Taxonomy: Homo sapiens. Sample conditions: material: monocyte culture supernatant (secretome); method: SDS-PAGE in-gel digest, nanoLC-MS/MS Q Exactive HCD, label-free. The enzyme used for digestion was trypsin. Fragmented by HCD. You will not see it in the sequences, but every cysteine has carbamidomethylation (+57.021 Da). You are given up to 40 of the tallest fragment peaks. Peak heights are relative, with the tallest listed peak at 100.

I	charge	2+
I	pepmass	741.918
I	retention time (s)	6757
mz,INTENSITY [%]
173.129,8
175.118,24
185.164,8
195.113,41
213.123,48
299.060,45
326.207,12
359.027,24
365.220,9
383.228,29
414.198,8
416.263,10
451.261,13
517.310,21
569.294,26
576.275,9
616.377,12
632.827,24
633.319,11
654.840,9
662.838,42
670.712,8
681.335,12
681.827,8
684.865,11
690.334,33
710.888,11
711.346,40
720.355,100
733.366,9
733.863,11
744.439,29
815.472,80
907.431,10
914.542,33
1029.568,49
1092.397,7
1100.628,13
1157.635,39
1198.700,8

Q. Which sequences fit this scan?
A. [Acetyl]-LGLGADVAQVTGALR (very high)

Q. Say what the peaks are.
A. y1 175.118 | b2-H2O 195.113 | b2 213.123 | b3 326.207 | b4-H2O 365.220 | b4 383.228 | internal DVAQ 414.198 | y4 416.263 | y5 517.310 | b6 569.294 | y6 616.377 | y7 744.439 | y8 815.472 | y9 914.542 | y10 1029.568 | y12 1157.635

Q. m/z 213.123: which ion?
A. The ion b2 accounts for m/z 213.123: the first 2 residues (LG), charge 1+.

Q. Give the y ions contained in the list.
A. y1, y4, y5, y6, y7, y8, y9, y10 and y12.

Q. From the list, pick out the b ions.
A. b2, b3, b4 and b6.

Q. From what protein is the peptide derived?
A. Matrix metalloproteinase-9 (MMP9, P14780), residues 604 to 618.